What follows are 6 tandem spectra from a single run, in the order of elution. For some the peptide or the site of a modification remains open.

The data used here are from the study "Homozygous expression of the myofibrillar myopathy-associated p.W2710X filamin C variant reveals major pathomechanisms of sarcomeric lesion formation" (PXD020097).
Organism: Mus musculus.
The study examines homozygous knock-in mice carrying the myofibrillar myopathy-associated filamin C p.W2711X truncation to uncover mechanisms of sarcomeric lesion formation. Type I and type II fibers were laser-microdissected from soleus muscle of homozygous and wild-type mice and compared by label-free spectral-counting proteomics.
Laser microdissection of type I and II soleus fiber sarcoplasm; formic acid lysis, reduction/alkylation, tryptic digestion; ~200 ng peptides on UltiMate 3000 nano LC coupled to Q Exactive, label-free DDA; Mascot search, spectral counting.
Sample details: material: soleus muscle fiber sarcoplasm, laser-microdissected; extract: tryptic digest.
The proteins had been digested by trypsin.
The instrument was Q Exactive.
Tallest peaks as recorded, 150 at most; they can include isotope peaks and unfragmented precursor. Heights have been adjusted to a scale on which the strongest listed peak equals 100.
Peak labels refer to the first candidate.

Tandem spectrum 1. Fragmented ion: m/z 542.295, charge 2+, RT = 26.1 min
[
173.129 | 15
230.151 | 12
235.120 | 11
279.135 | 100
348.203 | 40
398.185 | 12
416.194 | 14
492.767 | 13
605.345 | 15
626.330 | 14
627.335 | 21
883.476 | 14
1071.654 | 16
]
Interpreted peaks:
173.129 → a2
230.151 → internal-TK
235.120 → internal-HP
279.135 → y2
348.203 → internal-PIH
398.185 → y3-H2O
416.194 → y3
492.767 → y8²⁺
626.330 → y5
883.476 → y7
Best candidate: VTKEPIHPY
Assignment confidence: very high
Backbone bonds with an ion: 5 of 8; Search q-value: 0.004; From protein: Titin (Ttn, A2ASS6); Location: 18849-18857; Organism: Mus musculus; Peptide ends: one end was not made by the enzyme

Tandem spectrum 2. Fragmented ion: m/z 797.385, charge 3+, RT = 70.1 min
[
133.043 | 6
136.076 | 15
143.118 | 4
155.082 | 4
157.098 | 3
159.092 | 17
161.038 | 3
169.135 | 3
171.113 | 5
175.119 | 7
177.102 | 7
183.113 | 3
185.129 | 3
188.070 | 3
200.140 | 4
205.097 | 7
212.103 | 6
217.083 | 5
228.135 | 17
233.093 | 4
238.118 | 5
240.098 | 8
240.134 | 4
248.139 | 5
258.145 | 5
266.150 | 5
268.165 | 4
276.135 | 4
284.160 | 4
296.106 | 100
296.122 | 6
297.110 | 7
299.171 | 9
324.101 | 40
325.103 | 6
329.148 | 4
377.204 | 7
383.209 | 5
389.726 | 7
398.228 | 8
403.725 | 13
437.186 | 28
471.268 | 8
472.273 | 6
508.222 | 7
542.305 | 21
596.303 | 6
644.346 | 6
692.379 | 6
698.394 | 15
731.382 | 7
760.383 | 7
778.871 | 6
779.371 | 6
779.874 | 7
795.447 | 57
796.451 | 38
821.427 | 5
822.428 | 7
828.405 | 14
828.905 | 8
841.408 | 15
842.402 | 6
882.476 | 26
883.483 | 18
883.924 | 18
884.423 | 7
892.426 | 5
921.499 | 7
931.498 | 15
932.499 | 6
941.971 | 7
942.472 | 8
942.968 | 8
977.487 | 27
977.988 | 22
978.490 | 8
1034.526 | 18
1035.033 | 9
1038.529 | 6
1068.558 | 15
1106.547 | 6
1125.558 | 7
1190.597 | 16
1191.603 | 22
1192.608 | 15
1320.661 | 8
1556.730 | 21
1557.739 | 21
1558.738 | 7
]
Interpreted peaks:
133.043 → a1
136.076 → immonium Y
143.118 → internal-AV-CO
171.113 → internal-AV
185.129 → internal-LA
200.140 → internal-VQ-CO
217.083 → internal-SE
228.135 → internal-VQ
258.145 → y2-H2O
296.106 → a2
297.110 → a2 iso1
299.171 → internal-AVQ
324.101 → b2
325.103 → b2 iso1
377.204 → y3
437.186 → b3
508.222 → b4
692.379 → y6
778.871 → y13²⁺
779.371 → y13²⁺ iso1
779.874 → y13²⁺ iso2
821.427 → y7
828.405 → y14²⁺
828.905 → y14²⁺ iso1
883.924 → y15-NH3²⁺
884.423 → y15-NH3²⁺ iso1
892.426 → y15²⁺
941.971 → y16²⁺
942.472 → y16²⁺ iso1
942.968 → y16²⁺ iso2
977.487 → y17²⁺
977.988 → y17²⁺ iso1
978.490 → y17²⁺ iso2
1106.547 → y19-H2O²⁺
1556.730 → y13
1557.739 → y13 iso1
1558.738 → y13 iso2
Best candidate: C[Carbamidomethyl]YLAVQVSEEFDKETTLTEK
Assignment confidence: high
Backbone bonds with an ion: 9 of 19; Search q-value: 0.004; From protein: Titin (Ttn, A2ASS6); Location: 1031-1050; Organism: Mus musculus; Peptide ends: one end was not made by the enzyme

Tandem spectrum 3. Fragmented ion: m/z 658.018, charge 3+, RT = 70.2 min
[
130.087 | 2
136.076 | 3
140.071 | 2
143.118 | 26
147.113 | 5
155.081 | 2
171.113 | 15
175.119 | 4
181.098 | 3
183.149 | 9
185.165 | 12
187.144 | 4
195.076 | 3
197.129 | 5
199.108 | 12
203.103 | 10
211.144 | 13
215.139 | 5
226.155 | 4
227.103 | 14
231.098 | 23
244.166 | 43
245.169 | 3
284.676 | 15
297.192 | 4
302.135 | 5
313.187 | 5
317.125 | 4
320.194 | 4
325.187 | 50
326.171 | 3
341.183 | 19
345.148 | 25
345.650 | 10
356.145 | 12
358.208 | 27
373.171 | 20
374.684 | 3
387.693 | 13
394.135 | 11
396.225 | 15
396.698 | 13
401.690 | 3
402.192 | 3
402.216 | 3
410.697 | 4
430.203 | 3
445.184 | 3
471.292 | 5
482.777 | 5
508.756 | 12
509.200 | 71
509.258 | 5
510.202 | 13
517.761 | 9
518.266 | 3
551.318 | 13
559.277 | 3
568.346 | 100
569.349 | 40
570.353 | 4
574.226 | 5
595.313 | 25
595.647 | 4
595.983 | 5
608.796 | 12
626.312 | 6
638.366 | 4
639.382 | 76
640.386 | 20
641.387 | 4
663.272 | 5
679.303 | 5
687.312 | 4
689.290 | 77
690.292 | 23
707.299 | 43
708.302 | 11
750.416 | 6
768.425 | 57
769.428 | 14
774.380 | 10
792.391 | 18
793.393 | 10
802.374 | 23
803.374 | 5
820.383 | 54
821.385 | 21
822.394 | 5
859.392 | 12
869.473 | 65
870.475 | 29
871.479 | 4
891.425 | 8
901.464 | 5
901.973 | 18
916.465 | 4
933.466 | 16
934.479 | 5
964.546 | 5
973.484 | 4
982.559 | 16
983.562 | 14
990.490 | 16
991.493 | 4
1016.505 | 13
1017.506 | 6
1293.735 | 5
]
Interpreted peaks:
130.087 → y1-NH3
143.118 → a2
147.113 → y1
171.113 → b2
181.098 → internal-PT-H2O
183.149 → internal-PL-CO
187.144 → internal-TL-CO
197.129 → internal-TL-H2O
199.108 → internal-PT
203.103 → internal-TE-CO
211.144 → internal-PL
215.139 → internal-TL
226.155 → y2-H2O
231.098 → internal-TE
244.166 → y2
245.169 → y2 iso1
284.676 → y5²⁺
302.135 → internal-TEA
320.194 → y6²⁺
325.187 → internal-PLN
341.183 → y3-NH3
358.208 → y3
396.225 → internal-APLN
430.203 → b8-H2O²⁺
471.292 → y4
482.777 → y9-H2O²⁺
509.200 → internal-P[Oxidation]EEH
510.202 → internal-P[Oxidation]EEH iso1
551.318 → y5-NH3
568.346 → y5
569.349 → y5 iso1
570.353 → y5 iso2
638.366 → y12-H2O²⁺
639.382 → y6
640.386 → y6 iso1
641.387 → y6 iso2
679.303 → b6
707.299 → internal-P[Oxidation]EEHPT
708.302 → internal-P[Oxidation]EEHPT iso1
750.416 → y7-H2O
768.425 → y7
769.428 → y7 iso1
859.392 → b8-H2O
869.473 → y8
870.475 → y8 iso1
871.479 → y8 iso2
901.464 → y16²⁺
964.546 → y9-H2O
982.559 → y9
983.562 → y9 iso1
990.490 → b9
991.493 → b9 iso1
1293.735 → y12
Best candidate: VAP[Oxidation]EEHPTLLTEAPLNPK
Assignment confidence: low
Other possibilities: VAPEEH[Oxidation]PTLLTEAPLNPK - very low

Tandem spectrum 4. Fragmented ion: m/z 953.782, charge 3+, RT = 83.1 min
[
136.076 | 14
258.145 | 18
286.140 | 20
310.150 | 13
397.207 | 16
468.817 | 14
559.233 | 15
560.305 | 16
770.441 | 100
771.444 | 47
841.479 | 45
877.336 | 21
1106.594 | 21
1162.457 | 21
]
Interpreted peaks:
136.076 → immonium Y
258.145 → a2
286.140 → b2
397.207 → internal-PIGE
559.233 → b5
560.305 → y5
770.441 → y7
771.444 → y7 iso1
841.479 → y8
Best candidate: [Carbamidomethyl]-VEGDTC[Carbamidomethyl]SLNEFSITGSTYAPIGEVQK
Assignment confidence: very low

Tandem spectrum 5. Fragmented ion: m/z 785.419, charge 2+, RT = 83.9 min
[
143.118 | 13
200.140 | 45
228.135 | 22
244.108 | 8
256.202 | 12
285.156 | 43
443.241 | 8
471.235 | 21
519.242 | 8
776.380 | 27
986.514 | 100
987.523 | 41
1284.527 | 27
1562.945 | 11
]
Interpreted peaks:
200.140 → a2
228.135 → b2
244.108 → internal-GW
285.156 → b3
443.241 → a4
471.235 → b4
519.242 → y4
776.380 → y7
986.514 → y9
987.523 → y9 iso1
Best candidate: [Carbamidomethyl]-GIGWIPIGSLDQEK
Assignment confidence: low

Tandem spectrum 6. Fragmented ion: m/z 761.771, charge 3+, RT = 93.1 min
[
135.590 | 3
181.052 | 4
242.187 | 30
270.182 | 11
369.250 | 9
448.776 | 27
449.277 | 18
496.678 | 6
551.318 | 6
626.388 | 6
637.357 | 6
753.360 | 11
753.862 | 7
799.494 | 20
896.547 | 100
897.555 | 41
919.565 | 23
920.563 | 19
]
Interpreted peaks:
242.187 → a2
270.182 → b2
369.250 → b3
448.776 → y8²⁺
449.277 → y8²⁺ iso1
626.388 → b5
637.357 → internal-PPIVET
799.494 → y7
896.547 → y8
897.555 → y8 iso1
919.565 → b8
920.563 → b8 iso1
Best candidate: [Carbamidomethyl]-VIVKEPPVFSSFPPIVETLK
Assignment confidence: very low